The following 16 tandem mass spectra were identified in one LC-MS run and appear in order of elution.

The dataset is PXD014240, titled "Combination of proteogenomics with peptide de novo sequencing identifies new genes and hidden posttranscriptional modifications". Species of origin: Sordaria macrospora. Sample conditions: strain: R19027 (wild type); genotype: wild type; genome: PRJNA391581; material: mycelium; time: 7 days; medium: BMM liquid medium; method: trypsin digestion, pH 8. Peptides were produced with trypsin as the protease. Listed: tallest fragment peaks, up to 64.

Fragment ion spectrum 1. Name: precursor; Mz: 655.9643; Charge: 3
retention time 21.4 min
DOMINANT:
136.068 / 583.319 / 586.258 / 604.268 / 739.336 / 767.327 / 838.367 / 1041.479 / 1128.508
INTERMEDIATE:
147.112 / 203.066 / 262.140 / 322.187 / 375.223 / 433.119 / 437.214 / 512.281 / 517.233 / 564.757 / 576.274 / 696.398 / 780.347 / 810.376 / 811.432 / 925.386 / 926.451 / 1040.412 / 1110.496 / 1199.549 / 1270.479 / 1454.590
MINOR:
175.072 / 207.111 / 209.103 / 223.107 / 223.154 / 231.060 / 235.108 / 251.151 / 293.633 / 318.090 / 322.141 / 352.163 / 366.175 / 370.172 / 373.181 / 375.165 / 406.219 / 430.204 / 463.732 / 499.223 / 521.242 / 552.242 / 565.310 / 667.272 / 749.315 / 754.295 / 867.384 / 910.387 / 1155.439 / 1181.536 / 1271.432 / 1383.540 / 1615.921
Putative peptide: RSEGSSYASDDDIAHLDK
How sure: 99%
Chemical formula: C80H124N24O34
Theoretical neutral mass: 1964.8712 Da
Intensity explained: 92%
Bonds covered: 15 of 17
Order not shown by the fragments: R1-E3
Identified fragments:
- y_1, 147.112
- internal SS, 175.072
- internal SD, 203.066
- internal YA-CO, 207.111
- internal AH, 209.103
- internal HL-CO, 223.154
- internal DD, 231.060
- internal YA, 235.108
- internal HL, 251.151
- y_2, 262.140
- b_6-H2O(2+), 293.633
- internal SDD, 318.090
- internal SYA, 322.141
- internal IAH, 322.187
- internal HLD, 366.175
- b_3, 373.181
- b_7-H2O(2+), 375.165
- y_3, 375.223
- y_7(2+), 406.219
- b_4, 430.204
- internal SDDD, 433.119
- internal DIAH, 437.214
- y_8(2+), 463.732
- b_5-H2O, 499.223
- y_4, 512.281
- b_5, 517.233
- y_9(2+), 521.242
- y_10(2+), 564.757
- y_5-H2O, 565.310
- a_6, 576.274
- y_5, 583.319
- b_6-H2O, 586.258
- b_6, 604.268
- y_6, 696.398
- a_7, 739.336
- b_7-H2O, 749.315
- b_7, 767.327
- a_8, 810.376
- y_7, 811.432
- b_8, 838.367
- b_17(2+), 910.387
- b_9, 925.386
- y_8, 926.451
- b_10, 1040.412
- y_9, 1041.479
- y_10-H2O, 1110.496
- y_10, 1128.508
- b_11, 1155.439
- y_11-H2O, 1181.536
- y_11, 1199.549
- b_12, 1270.479
- b_13, 1383.540
- b_14, 1454.590

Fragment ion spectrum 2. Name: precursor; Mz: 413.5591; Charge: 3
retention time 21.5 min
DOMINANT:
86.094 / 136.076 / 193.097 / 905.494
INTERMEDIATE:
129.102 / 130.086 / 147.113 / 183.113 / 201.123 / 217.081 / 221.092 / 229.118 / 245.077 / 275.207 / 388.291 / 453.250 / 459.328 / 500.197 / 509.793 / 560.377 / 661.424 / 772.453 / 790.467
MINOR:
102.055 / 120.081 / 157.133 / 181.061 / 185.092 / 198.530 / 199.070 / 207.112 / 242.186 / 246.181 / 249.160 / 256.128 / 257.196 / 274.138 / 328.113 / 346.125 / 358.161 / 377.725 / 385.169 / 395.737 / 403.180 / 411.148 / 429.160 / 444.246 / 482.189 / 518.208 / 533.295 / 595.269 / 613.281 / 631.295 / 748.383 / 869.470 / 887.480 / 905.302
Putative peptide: TTAELKDFVSK
How sure: 90%
Chemical formula: C55H91N13O19
Theoretical neutral mass: 1237.6554 Da
Intensity explained: 21%
Bonds covered: 3 of 10
Order not shown by the fragments: T1-A3, L5-S10
Identified fragments:
- L/I immonium, 86.094
- E immonium, 102.055
- F immonium, 120.081
- y_1-H2O, 129.102
- y_1-NH3, 130.086
- y_1, 147.113
- b_2-H2O, 185.092
- b_3-H2O, 256.128
- b_3, 274.138
- b_4-H2O, 385.169
- b_4, 403.180

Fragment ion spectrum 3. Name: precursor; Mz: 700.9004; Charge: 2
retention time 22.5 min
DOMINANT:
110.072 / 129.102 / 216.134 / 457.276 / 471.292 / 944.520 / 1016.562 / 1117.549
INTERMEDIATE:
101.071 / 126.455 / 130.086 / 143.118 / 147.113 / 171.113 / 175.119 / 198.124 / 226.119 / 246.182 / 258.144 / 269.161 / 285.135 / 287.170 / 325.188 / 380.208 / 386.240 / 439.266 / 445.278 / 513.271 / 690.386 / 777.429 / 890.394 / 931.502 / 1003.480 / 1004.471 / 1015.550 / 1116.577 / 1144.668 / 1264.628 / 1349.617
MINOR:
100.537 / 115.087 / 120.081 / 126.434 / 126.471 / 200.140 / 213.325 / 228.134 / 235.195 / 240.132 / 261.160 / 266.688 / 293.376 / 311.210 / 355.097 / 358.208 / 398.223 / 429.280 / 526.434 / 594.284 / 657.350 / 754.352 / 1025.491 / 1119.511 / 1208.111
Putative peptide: VASKAPASFAPQVK
How sure: 99%
Chemical formula: C64H105N17O18
Theoretical neutral mass: 1399.7823 Da
Intensity explained: 52%
Bonds covered: 7 of 13
Order not shown by the fragments: V1-A2, P6-A10, P11-Q12
Identified fragments:
- Q immonium, 101.071
- F immonium, 120.081
- y_1-H2O, 129.102
- y_1-NH3, 130.086
- a_2, 143.118
- y_1, 147.113
- b_2, 171.113
- b_3-H2O, 240.132
- y_2, 246.182
- b_3, 258.144
- internal ASK-H2O, 269.161
- internal ASK, 287.170
- internal PQV, 325.188
- internal ASKA, 358.208
- y_7-NH3(2+), 380.208
- b_4, 386.240
- a_5, 429.280
- b_5-H2O, 439.266
- b_5, 457.276
- y_4, 471.292
- y_9, 944.520
- y_10, 1015.550

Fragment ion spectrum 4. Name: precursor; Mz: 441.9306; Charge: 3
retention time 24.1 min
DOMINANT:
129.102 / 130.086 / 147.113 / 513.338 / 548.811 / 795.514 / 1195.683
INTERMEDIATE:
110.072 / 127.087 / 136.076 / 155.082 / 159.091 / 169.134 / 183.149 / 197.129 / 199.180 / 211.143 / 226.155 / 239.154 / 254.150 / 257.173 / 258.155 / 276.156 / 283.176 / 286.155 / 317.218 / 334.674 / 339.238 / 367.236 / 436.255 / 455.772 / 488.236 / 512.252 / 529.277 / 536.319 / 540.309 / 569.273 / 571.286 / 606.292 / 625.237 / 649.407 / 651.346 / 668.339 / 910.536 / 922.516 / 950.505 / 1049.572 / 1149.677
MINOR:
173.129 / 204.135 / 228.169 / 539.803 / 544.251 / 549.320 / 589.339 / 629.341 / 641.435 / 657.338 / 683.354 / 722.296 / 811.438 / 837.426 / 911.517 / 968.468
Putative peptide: KVWDGPKPVGIK
How sure: 99%
Chemical formula: C63H102N16O15
Theoretical neutral mass: 1322.7711 Da
Intensity explained: 72%
Bonds covered: 8 of 11
Order not shown by the fragments: G5-P6, P8-V9, G10-I11
Identified fragments:
- internal GP-CO, 127.087
- y_1-H2O, 129.102
- y_1-NH3, 130.086
- y_1, 147.113
- internal GP, 155.082
- W immonium, 159.091
- internal PV-CO, 169.134
- internal PV, 197.129
- b_2-NH3, 211.143
- internal PK, 226.155
- b_2, 228.169
- internal PVG, 254.150
- y_5(2+), 257.173
- internal GPK, 283.176
- internal VW, 286.155
- y_3, 317.218
- internal PVGI, 367.236
- precursor-NH3(3+), 436.255
- y_9(2+), 455.772
- b_4-NH3, 512.252
- y_5, 513.338
- b_4, 529.277
- y_10-H2O(2+), 539.803
- y_10(2+), 548.811
- b_5-NH3, 569.273
- b_11(2+), 589.339
- y_6, 641.435
- b_6, 683.354
- y_8, 795.514
- y_9, 910.536
- y_11, 1195.683

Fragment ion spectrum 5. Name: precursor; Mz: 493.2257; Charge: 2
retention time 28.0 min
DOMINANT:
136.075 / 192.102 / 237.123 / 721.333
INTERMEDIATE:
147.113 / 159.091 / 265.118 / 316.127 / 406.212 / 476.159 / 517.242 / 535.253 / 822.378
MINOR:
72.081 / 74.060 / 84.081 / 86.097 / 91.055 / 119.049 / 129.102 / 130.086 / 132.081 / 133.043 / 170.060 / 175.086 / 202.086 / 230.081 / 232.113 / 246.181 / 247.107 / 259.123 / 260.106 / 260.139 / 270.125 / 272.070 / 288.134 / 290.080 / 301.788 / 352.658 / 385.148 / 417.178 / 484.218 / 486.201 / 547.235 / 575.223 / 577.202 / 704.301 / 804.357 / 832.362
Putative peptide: YTWEC(+57.02)VK
How sure: 99%
Chemical formula: C45H64N10O13S
Theoretical neutral mass: 984.4375 Da
Intensity explained: 82%
Bonds covered: 6 of 6
Order not shown by the fragments: none
Identified fragments:
- V immonium, 72.081
- T immonium, 74.060
- K-NH3 immonium, 84.081
- y_1-H2O, 129.102
- y_1-NH3, 130.086
- C(cam) immonium, 133.043
- Y immonium, 136.075
- y_1, 147.113
- W immonium, 159.091
- internal C(+57.02)V-CO, 232.113
- a_2, 237.123
- y_2, 246.181
- b_2-H2O, 247.107
- y_4-H2O(2+), 259.123
- internal C(+57.02)V, 260.106
- internal TW-CO, 260.139
- b_2, 265.118
- internal TW-H2O, 270.125
- internal EC(+57.02)-H2O, 272.070
- internal TW, 288.134
- internal EC(+57.02), 290.080
- internal WE, 316.127
- y_5-NH3(2+), 352.658
- y_3, 406.212
- internal TWE, 417.178
- internal WEC(+57.02), 476.159
- precursor-H2O(2+), 484.218
- y_4-H2O, 517.242
- y_4, 535.253
- internal WEC(+57.02)V, 575.223
- internal TWEC(+57.02), 577.202
- y_5-NH3, 704.301
- y_5, 721.333
- y_6, 822.378

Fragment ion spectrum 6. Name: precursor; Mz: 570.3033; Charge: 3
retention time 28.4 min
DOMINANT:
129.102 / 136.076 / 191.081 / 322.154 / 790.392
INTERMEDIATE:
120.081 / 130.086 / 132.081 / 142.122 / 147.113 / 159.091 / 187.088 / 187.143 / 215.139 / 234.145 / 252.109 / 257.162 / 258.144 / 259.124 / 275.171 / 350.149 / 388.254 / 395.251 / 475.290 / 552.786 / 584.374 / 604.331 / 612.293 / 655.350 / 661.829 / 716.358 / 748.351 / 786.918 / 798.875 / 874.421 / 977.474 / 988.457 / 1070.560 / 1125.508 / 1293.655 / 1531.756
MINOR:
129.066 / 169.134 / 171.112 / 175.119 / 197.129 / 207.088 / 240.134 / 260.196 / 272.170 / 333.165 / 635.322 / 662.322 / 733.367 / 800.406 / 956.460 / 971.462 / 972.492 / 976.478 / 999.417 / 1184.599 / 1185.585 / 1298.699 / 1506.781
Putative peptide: HNVFMRPQDPVIQK
How sure: 90%
Chemical formula: C76H121N23O20S
Theoretical neutral mass: 1707.8879 Da
Intensity explained: 23%
Bonds covered: 5 of 13
Order not shown by the fragments: H1-N2, V3-D9, P10-V11
Identified fragments:
- F immonium, 120.081
- y_1-H2O, 129.102
- y_1-NH3, 130.086
- y_1, 147.113
- b_2, 252.109
- y_2-H2O, 257.162
- y_2-NH3, 258.144
- y_2, 275.171
- b_3-H2O, 333.165
- y_3, 388.254
- y_5, 584.374
- b_9, 1125.508

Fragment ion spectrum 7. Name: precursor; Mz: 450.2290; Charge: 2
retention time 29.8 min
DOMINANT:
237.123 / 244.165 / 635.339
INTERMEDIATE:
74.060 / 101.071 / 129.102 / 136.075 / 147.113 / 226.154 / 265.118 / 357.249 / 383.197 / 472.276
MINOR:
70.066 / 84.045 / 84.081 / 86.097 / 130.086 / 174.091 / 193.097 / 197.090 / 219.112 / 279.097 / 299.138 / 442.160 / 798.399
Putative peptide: TYYDLPK
How sure: 99%
Chemical formula: C43H62N8O13
Theoretical neutral mass: 898.4436 Da
Intensity explained: 91%
Bonds covered: 6 of 6
Order not shown by the fragments: none
Identified fragments:
- P immonium, 70.066
- a_1, 74.060
- K-NH3 immonium, 84.081
- L/I immonium, 86.097
- y_1-H2O, 129.102
- y_1-NH3, 130.086
- Y immonium, 136.075
- y_1, 147.113
- y_2-H2O, 226.154
- a_2, 237.123
- y_2, 244.165
- b_2, 265.118
- internal YD, 279.097
- y_3, 357.249
- internal YYD, 442.160
- y_4, 472.276
- y_5, 635.339
- y_6, 798.399

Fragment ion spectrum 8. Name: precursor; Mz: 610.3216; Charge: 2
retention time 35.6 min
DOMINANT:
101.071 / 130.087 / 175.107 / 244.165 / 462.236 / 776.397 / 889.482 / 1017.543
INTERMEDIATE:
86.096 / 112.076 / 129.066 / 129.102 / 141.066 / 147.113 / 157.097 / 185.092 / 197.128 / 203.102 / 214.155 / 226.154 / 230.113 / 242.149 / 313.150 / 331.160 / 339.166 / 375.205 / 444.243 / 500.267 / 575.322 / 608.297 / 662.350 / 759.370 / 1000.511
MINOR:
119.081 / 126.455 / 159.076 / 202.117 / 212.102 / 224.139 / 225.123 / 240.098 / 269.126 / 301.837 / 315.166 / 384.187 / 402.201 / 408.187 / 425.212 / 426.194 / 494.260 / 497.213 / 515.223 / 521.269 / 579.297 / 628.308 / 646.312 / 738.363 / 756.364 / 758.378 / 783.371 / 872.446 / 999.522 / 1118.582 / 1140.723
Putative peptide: TTQLNSISMPK
How sure: 99%
Chemical formula: C51H90N14O18S
Theoretical neutral mass: 1218.6278 Da
Intensity explained: 85%
Bonds covered: 10 of 10
Order not shown by the fragments: none
Identified fragments:
- L/I immonium, 86.096
- Q immonium, 101.071
- y_1-H2O, 129.102
- y_1-NH3, 130.087
- y_1, 147.113
- a_2, 175.107
- b_2-H2O, 185.092
- internal TQ-CO, 202.117
- b_2, 203.102
- internal TQ-H2O, 212.102
- internal QL-CO, 214.155
- y_2-H2O, 226.154
- internal TQ, 230.113
- internal QL, 242.149
- y_2, 244.165
- b_3-H2O, 313.150
- internal LNS, 315.166
- b_3, 331.160
- y_3, 375.205
- b_4, 444.243
- y_4, 462.236
- y_9-H2O(2+), 500.267
- y_5, 575.322
- y_6, 662.350
- y_7-H2O, 758.378
- y_7-NH3, 759.370
- y_7, 776.397
- y_8-NH3, 872.446
- y_8, 889.482
- y_9-H2O, 999.522
- y_9-NH3, 1000.511
- y_9, 1017.543
- y_10, 1118.582

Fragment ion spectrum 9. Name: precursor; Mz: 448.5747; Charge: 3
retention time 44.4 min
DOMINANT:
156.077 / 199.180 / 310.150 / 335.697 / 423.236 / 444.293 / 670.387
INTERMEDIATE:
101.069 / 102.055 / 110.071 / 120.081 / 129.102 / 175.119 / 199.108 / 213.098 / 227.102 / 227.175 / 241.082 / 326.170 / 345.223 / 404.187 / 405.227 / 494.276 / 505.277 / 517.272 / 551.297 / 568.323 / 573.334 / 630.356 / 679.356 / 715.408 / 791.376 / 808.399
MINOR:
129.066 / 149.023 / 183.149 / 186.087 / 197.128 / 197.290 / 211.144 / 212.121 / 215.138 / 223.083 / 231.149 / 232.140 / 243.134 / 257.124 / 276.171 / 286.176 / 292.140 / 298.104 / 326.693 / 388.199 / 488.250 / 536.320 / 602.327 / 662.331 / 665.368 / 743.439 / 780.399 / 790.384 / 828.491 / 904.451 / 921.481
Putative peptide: KFFAGQEILPGH
How sure: 99%
Chemical formula: C64H94N16O16
Theoretical neutral mass: 1342.7034 Da
Intensity explained: 42%
Bonds covered: 10 of 11
Order not shown by the fragments: K1-F2
Identified fragments:
- E immonium, 102.055
- H immonium, 110.071
- F immonium, 120.081
- y_1, 156.077
- b_3(2+), 212.121
- y_2, 213.098
- internal AGQ, 257.124
- b_2, 276.171
- y_3-H2O, 292.140
- y_3, 310.150
- b_3-H2O, 405.227
- b_3, 423.236
- b_4, 494.276
- y_5, 536.320
- b_5, 551.297
- b_6-NH3, 662.331
- y_6, 665.368
- b_6, 679.356
- a_7, 780.399
- b_7-H2O, 790.384
- b_7-NH3, 791.376
- b_7, 808.399
- b_8-NH3, 904.451
- b_8, 921.481
Apparently also in the isolation window: LIPEVIGR/2 at m/z 448.78, with y_1 175.119, b_2 227.175, y_2 232.140, y_3 345.223, y_4 444.293, y_5 573.334, y_6 670.387

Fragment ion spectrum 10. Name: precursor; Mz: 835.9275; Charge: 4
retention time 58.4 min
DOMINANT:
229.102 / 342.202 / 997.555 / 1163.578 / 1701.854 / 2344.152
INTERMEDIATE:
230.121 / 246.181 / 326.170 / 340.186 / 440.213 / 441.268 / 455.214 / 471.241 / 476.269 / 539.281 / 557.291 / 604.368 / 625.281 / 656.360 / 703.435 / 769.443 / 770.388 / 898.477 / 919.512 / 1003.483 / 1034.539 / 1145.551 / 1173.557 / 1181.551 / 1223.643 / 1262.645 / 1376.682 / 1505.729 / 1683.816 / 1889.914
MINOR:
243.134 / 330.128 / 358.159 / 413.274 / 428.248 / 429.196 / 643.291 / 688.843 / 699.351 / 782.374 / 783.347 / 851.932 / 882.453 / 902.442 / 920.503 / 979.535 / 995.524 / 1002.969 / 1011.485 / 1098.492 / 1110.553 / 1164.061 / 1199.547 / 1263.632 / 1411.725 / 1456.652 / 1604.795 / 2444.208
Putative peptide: VEIVEEAKVPEIDSTPVENVEDSEVKTEVK
How sure: 99%
Chemical formula: C144H238N34O56
Theoretical neutral mass: 3339.6821 Da
Intensity explained: 75%
Bonds covered: 21 of 29
Order not shown by the fragments: V1-I3, P10-E11, S14-T15, S23-E24, T27-E28, V29-K30
Identified fragments:
- internal EI, 243.134
- y_2, 246.181
- internal VPE, 326.170
- internal EEA, 330.128
- internal PEI, 340.186
- b_3, 342.202
- internal VEE, 358.159
- a_4, 413.274
- internal EAKV, 428.248
- internal VEEA, 429.196
- internal PVEN, 440.213
- b_4, 441.268
- internal PEID, 455.214
- internal EIVE, 471.241
- y_4, 476.269
- internal PVENV, 539.281
- y_5, 604.368
- internal PEIDST, 643.291
- y_12(2+), 688.843
- b_6, 699.351
- y_6, 703.435
- b_7, 770.388
- b_8, 898.477
- y_8, 919.512
- b_9-H2O, 979.535
- b_9, 997.555
- y_18(2+), 1002.969
- y_9, 1034.539
- y_10-H2O, 1145.551
- y_10, 1163.578
- y_21-NH3(2+), 1164.061
- b_11, 1223.643
- y_11, 1262.645
- y_12, 1376.682
- y_13, 1505.729
- y_14, 1604.795
- y_15-H2O, 1683.816
- y_15, 1701.854
- y_17, 1889.914
- y_21, 2344.152

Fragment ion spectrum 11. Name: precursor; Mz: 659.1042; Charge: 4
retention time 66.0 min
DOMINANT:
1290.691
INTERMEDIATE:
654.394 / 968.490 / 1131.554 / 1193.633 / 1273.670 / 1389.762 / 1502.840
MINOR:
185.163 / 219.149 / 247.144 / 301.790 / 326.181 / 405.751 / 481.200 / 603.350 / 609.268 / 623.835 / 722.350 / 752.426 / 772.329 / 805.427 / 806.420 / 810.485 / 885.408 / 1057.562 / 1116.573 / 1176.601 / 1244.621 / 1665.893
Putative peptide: VFIKDMAYYIVPPNGDRPLTPAR
How sure: 90%
Chemical formula: C122H189N31O32S
Theoretical neutral mass: 2632.3836 Da
Intensity explained: 90%
Bonds covered: 10 of 22
Order not shown by the fragments: V1-F2, I3-D5, M6-A7, P13-D16, P18-R23
Identified fragments:
- a_2, 219.149
- b_2, 247.144
- y_3-NH3, 326.181
- y_7(2+), 405.751
- b_5, 603.350
- y_6, 654.394
- b_7, 805.427
- y_7, 810.485
- b_8, 968.490
- b_9, 1131.554
- y_11-NH3, 1176.601
- y_11, 1193.633
- y_12-NH3, 1273.670
- y_12, 1290.691
- y_13, 1389.762
- y_14, 1502.840
- y_15, 1665.893

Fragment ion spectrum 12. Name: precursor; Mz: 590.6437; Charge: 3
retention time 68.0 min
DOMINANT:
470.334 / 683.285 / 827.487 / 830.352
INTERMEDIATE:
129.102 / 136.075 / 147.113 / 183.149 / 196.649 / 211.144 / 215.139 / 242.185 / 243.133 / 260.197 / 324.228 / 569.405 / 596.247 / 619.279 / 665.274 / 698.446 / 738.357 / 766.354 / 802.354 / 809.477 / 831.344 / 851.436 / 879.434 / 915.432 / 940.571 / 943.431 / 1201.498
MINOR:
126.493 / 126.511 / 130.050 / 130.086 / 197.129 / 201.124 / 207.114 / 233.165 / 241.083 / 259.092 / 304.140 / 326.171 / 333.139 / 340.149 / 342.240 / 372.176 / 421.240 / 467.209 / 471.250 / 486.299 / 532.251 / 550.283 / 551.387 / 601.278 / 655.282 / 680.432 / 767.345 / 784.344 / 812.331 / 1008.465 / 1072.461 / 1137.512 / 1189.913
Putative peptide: RM(+15.99)YESFLEEVPILK
How sure: 99%
Chemical formula: C81H128N18O24S
Theoretical neutral mass: 1768.9070 Da
Intensity explained: 88%
Bonds covered: 11 of 13
Order not shown by the fragments: R1-M2, P11-I12
Identified fragments:
- y_1-H2O, 129.102
- y_1-NH3, 130.086
- Y immonium, 136.075
- y_1, 147.113
- internal PI-CO, 183.149
- internal VP, 197.129
- internal PI, 211.144
- internal LE-CO, 215.139
- internal EE-H2O, 241.083
- y_2-H2O, 242.185
- internal LE, 243.133
- internal EE, 259.092
- y_2, 260.197
- b_2, 304.140
- internal PIL, 324.228
- internal EVP, 326.171
- b_5-H2O(2+), 333.139
- internal LEE, 372.176
- b_3, 467.209
- y_4, 470.334
- b_4-CH4SO, 532.251
- y_5, 569.405
- b_4, 596.247
- b_5-CH4SO, 619.279
- a_5, 655.282
- b_5-H2O, 665.274
- y_6-H2O, 680.432
- b_5, 683.285
- y_6, 698.446
- b_6-CH4SO, 766.354
- a_6, 802.354
- y_7-H2O, 809.477
- b_6-H2O, 812.331
- y_7, 827.487
- b_6, 830.352
- b_7-CH4SO, 879.434
- y_8, 940.571
- b_7, 943.431
- b_8, 1072.461
- b_9, 1201.498

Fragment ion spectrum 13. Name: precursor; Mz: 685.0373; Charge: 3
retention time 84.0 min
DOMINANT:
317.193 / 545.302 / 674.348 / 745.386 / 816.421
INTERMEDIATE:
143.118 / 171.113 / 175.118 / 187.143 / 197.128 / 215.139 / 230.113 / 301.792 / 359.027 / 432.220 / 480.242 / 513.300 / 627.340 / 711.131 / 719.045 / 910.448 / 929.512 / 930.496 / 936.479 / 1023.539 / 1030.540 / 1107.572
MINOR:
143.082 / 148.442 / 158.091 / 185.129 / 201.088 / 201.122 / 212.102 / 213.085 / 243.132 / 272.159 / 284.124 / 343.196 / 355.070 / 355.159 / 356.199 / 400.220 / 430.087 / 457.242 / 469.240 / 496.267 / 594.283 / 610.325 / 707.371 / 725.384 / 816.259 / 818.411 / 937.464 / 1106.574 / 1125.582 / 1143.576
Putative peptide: AVTQLNPDALTIAAELDAAR
How sure: 99%
Chemical formula: C88H149N25O31
Theoretical neutral mass: 2052.0851 Da
Intensity explained: 84%
Bonds covered: 15 of 19
Order not shown by the fragments: A1-V2, P7-A9
Identified fragments:
- internal AA, 143.082
- a_2, 143.118
- y_1-NH3, 158.091
- b_2, 171.113
- y_1, 175.118
- internal AL, 185.129
- internal LT-CO, 187.143
- internal LT-H2O, 197.128
- internal AE, 201.088
- internal VT, 201.122
- internal NP, 212.102
- internal PD, 213.085
- internal LT, 215.139
- internal TQ, 230.113
- internal EL, 243.132
- b_3, 272.159
- internal PDA, 284.124
- y_3, 317.193
- internal TQL, 343.196
- b_4, 400.220
- y_4, 432.220
- internal TQLN, 457.242
- b_5-NH3, 496.267
- b_5, 513.300
- y_5, 545.302
- b_6-NH3, 610.325
- b_6, 627.340
- y_6, 674.348
- b_7-NH3, 707.371
- y_7, 745.386
- y_8, 816.421
- b_9, 910.448
- y_9, 929.512
- b_10, 1023.539
- y_10, 1030.540
- b_11-H2O, 1106.574
- b_11-NH3, 1107.572

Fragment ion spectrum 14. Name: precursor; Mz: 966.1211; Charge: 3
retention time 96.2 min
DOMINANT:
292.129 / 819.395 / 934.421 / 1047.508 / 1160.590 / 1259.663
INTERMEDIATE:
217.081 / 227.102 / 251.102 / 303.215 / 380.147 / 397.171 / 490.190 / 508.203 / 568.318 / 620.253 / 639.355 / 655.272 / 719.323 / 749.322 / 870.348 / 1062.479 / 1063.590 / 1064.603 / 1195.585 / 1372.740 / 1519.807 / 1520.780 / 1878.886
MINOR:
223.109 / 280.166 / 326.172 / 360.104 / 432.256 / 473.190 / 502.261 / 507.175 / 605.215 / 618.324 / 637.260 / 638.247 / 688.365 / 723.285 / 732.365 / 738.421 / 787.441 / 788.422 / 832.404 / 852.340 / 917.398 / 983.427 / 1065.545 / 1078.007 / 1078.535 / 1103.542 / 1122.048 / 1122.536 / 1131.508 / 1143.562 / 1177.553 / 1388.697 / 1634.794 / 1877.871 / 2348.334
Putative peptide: TDYQFSYIDEDFLVLIDSNGEEKR
How sure: 99%
Chemical formula: C129H190N30O46
Theoretical neutral mass: 2895.3450 Da
Intensity explained: 73%
Bonds covered: 16 of 23
Order not shown by the fragments: T1-D2, S6-I8, D9-D11, G20-E21, K23-R24
Identified fragments:
- b_2, 217.081
- internal SY-CO, 223.109
- internal SY, 251.102
- internal YQ, 292.129
- y_2, 303.215
- internal DED, 360.104
- b_3, 380.147
- y_3, 432.256
- internal IDED, 473.190
- b_4-H2O, 490.190
- internal DEDF, 507.175
- b_4, 508.203
- y_5, 618.324
- b_5-H2O, 637.260
- b_5-NH3, 638.247
- b_5, 655.272
- y_6, 732.365
- y_7, 819.395
- y_8-NH3, 917.398
- y_8, 934.421
- y_9, 1047.508
- y_10-NH3, 1143.562
- y_10, 1160.590
- y_11, 1259.663
- y_12, 1372.740
- y_13, 1519.807
- y_16, 1878.886

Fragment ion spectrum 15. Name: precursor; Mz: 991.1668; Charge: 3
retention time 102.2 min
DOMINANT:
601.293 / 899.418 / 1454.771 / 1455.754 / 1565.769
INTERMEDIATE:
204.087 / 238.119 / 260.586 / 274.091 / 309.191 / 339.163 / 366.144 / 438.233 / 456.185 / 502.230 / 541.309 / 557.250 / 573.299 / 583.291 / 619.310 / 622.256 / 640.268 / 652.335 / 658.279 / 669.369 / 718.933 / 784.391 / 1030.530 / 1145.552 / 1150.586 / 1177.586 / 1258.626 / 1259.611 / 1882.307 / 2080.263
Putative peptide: YTGPTVPGWDTTIQPVLDFVDQHVGTK
How sure: 90%
Chemical formula: C136H203N33O42
Theoretical neutral mass: 2970.4763 Da
Intensity explained: 52%
Bonds covered: 8 of 26
Order not shown by the fragments: Y1-V6, P7-Q14, P15-V16, F19-V20, H23-K27
Identified fragments:
- internal PGWD, 456.185
- b_5-H2O, 502.230
- y_5, 541.309
- b_6-H2O, 601.293
- b_6, 619.310
- y_6-NH3, 652.335
- internal PGWDTT, 658.279
- y_6, 669.369
- y_7, 784.391
- y_9, 1030.530
- y_10, 1145.552
- y_11, 1258.626
- y_13, 1454.771
- y_14-NH3, 1565.769

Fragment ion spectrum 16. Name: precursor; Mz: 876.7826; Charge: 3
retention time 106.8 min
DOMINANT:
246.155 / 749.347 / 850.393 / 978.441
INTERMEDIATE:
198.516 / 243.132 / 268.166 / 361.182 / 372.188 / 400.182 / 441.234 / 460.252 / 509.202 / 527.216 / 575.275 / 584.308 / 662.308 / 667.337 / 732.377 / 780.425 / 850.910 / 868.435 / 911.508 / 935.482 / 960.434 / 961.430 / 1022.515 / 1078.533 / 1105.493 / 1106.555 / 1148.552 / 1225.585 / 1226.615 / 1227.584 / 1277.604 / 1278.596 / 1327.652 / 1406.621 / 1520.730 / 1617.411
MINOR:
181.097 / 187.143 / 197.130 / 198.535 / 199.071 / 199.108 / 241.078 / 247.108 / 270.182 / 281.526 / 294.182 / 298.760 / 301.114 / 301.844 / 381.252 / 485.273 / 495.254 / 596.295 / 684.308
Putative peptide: AGDGVLATLLPTLEEGLQTSSDVDAR
How sure: 99%
Chemical formula: C111H186N30O43
Theoretical neutral mass: 2627.3290 Da
Intensity explained: 72%
Bonds covered: 15 of 25
Order not shown by the fragments: A1-G4, L6-A7, T8-L10, P11-L13, G16-L17, A25-R26
Identified fragments:
- y_3(2+), 181.097
- internal PT, 199.108
- internal LE, 243.132
- y_2, 246.155
- internal GVL, 270.182
- b_4, 301.114
- y_3, 361.182
- a_5, 372.188
- b_5, 400.182
- internal PTLE, 441.234
- y_4, 460.252
- b_6-H2O, 495.254
- y_5, 575.275
- b_7, 584.308
- y_6, 662.308
- b_8-H2O, 667.337
- y_7, 749.347
- b_9-H2O, 780.425
- y_8, 850.393
- y_16-NH3(2+), 850.910
- b_10, 911.508
- y_9-H2O, 960.434
- y_9-NH3, 961.430
- y_9, 978.441
- y_21-NH3(2+), 1106.555
- y_11, 1148.552
- y_12, 1277.604
- y_13, 1406.621